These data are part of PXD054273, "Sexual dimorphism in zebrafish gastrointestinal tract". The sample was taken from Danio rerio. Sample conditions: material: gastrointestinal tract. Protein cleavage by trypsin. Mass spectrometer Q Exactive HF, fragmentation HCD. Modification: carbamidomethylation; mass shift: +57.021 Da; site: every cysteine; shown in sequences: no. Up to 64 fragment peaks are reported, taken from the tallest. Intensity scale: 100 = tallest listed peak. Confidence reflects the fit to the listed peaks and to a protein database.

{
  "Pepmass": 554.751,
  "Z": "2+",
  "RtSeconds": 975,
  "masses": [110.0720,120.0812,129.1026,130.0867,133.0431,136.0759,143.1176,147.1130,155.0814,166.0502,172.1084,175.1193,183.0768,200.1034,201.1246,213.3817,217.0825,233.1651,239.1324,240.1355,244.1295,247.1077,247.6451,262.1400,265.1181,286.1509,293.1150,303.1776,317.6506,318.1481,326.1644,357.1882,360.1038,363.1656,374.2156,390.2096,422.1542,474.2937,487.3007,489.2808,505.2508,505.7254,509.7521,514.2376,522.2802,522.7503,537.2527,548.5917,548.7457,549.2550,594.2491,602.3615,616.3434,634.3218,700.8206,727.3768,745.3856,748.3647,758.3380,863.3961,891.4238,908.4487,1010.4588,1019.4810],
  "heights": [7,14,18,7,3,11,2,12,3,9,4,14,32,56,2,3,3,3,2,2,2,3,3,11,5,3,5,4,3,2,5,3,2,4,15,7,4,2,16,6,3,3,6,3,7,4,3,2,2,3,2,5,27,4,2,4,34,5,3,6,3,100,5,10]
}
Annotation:
175.1193: y1
217.0825: a2
360.1038: b3
390.2096: y4
489.2808: y5
522.7503: prec-CH4SO++
602.3615: y6
Sequences that fit: {"DEDM(ox)LVTGGR": "90%"}
Elemental formula: C43H73N13O19S | Calculated monoisotopic mass: 1107.4866 Da | Matched intensity: 7% | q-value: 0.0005 | Protein's organism: Danio rerio | Order not fixed by the main ion series: D1-D3, T7-G9
Looks chimeric with: KQQHEFDNCVLDK [z=3] - y1 147.1130, y2 262.1400, y4 474.2937, b4 522.2802, y5 634.3218, y6 748.3647, y7 863.3961, y8 1010.4588